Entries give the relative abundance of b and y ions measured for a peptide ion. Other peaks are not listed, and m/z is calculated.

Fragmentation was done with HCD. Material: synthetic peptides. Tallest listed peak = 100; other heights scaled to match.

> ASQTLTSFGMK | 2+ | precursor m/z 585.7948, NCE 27
147.113[7] y1
159.076[15] b2
278.153[3] y2
287.135[6] b3
335.175[13] y3
388.183[16] b4
392.207[3] y7(2+)
482.243[10] y4
501.267[6] b5
506.760[13] y9(2+)
550.276[6] y10(2+)
569.275[34] y5
602.314[1] b6
670.323[86] y6
783.407[58] y7
884.455[100] y8
1012.513[15] y9
1099.545[2] y10

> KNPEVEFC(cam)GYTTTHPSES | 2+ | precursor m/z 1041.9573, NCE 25
243.145[31] b2
419.177[100] y4
556.236[11] y5
568.309[25] b5
697.352[14] b6
758.332[9] y7
832.872[47] b14(2+)
844.420[12] b7
859.379[25] y8
920.888[98] y16(2+)
977.910[34] y17(2+)
989.436[62] b17(2+)
1079.464[19] y10
1239.495[18] y11
1386.563[14] y12
1515.606[13] y13

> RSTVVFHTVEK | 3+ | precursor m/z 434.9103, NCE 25
147.113[31] y1
276.155[13] y2
307.169[39] y5(2+)
345.188[22] b3
345.700[2] b6(2+)
375.224[10] y3
380.703[33] y6(2+)
414.230[37] b7(2+)
430.237[13] y7(2+)
444.257[85] b4
464.754[49] b8(2+)
476.271[55] y4
514.288[20] b9(2+)
543.325[92] b5
578.809[100] b10(2+)
613.330[54] y5
690.393[76] b6
760.399[49] y6
827.452[6] b7
859.467[13] y7

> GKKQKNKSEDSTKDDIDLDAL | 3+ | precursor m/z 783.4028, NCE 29
132.102[54] y1
186.124[19] b2
203.139[56] y2
314.219[10] b3
406.759[11] b7(2+)
442.277[16] b4
450.275[10] b8(2+)
514.796[10] b9(2+)
572.309[22] b10(2+)
787.910[17] b14(2+)
812.510[12] b7
845.424[46] b15(2+)
901.966[38] b16(2+)
959.479[100] b17(2+)
1016.021[39] b18(2+)
1017.510[12] y9
1073.535[77] b19(2+)
1109.053[37] b20(2+)
1143.612[11] b10

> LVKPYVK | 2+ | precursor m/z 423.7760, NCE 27
147.113[24] y1
213.160[22] b2
246.181[13] y2
317.700[20] y5(2+)
341.255[2] b3
367.234[13] y6(2+)
409.245[6] y3
506.297[76] y4
601.371[5] b5
634.392[100] y5
700.439[9] b6
733.461[26] y6

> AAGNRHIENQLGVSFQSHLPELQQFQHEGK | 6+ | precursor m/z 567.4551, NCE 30
143.081[3] b2
147.113[9] y1
200.103[2] b3
204.134[6] y2
304.157[2] b6(2+)
333.177[4] y3
360.699[1] b7(2+)
364.516[4] b10(3+)
373.185[3] y6(2+)
421.218[2] b12(3+)
425.220[6] b8(2+)
447.558[4] y11(3+)
470.236[12] y4
482.241[26] b9(2+)
483.252[9] b14(3+)
532.274[18] b15(3+)
546.271[100] b10(2+)
557.786[4] y9(2+)
598.294[8] y5
602.636[3] y15(3+)
602.813[10] b11(2+)
607.306[7] b6
622.307[5] y10(2+)
631.323[47] b12(2+)
651.659[13] y16(3+)
670.833[14] y11(2+)
680.669[21] y17(3+)
680.858[7] b13(2+)
687.352[5] b19(3+)
713.692[3] y18(3+)
720.390[7] b7
724.374[2] b14(2+)
727.375[9] y12(2+)
732.699[12] y19(3+)
745.363[13] y6
795.905[4] y13(2+)
839.421[7] y14(2+)
849.433[4] b8
873.421[7] y7
903.450[3] y15(2+)
963.476[3] b9
1001.480[3] y8
1020.500[4] y17(2+)
1340.659[3] y11

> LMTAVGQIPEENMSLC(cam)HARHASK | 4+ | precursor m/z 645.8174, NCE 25
147.113[4] y1
245.132[4] b2
417.217[2] b4
516.285[4] b5
589.607[41] y15(3+)
627.302[4] y16(3+)
649.316[3] y11(2+)
701.365[9] b7
706.338[3] y12(2+)
770.859[7] y13(2+)
779.379[4] y21(3+)
835.380[5] y14(2+)
883.907[100] y15(2+)
940.449[5] y16(2+)
1032.989[7] y18(2+)

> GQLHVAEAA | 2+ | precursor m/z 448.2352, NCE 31
161.092[75] y2
186.087[24] b2
299.171[5] b3
303.672[3] b6(2+)
368.193[3] b7(2+)
436.230[69] b4
535.299[65] b5
606.336[64] b6
710.383[3] y7
735.378[100] b7
806.416[22] b8

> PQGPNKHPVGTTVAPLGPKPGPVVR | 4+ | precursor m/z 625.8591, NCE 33
175.119[25] y1
226.119[54] b2
283.140[9] b3
312.695[5] y6(2+)
380.193[14] b4
380.198[14] b7(2+)
428.725[11] b8(2+)
453.780[19] y9(2+)
470.309[4] y4
478.259[25] b9(2+)
506.770[7] b10(2+)
527.330[6] y5
558.848[52] y11(2+)
581.349[48] y18(3+)
594.367[26] y12(2+)
607.817[17] b12(2+)
622.331[21] b6
624.383[87] y6
627.035[5] y19(3+)
643.901[18] y13(2+)
657.352[14] b13(2+)
692.870[37] b14(2+)
694.425[20] y14(2+)
744.948[15] y15(2+)
759.106[78] y23(3+)
773.459[100] y16(2+)
801.792[10] y24(3+)
822.993[23] y17(2+)
826.449[13] b17(2+)
849.531[16] y8
871.520[65] y18(2+)
906.552[20] y9
1116.689[29] y11
1187.726[9] y12

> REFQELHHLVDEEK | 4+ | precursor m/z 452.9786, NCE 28
147.113[65] y1
276.155[36] y2
281.143[8] b4(2+)
286.151[89] b2
366.692[4] y6(2+)
373.865[12] y9(3+)
433.219[81] b3
435.222[37] y7(2+)
468.905[22] b11(3+)
470.735[7] b7(2+)
503.751[92] y8(2+)
511.920[8] b12(3+)
520.225[100] y4
539.265[81] b8(2+)
560.293[50] y9(2+)
561.278[58] b4
595.807[49] b9(2+)
619.293[31] y5
624.815[75] y10(2+)
645.341[9] b10(2+)
690.321[34] b5
702.855[17] b11(2+)
732.377[22] y6
767.376[10] b12(2+)
803.405[7] b6
869.436[32] y7
940.464[25] b7
1006.495[4] y8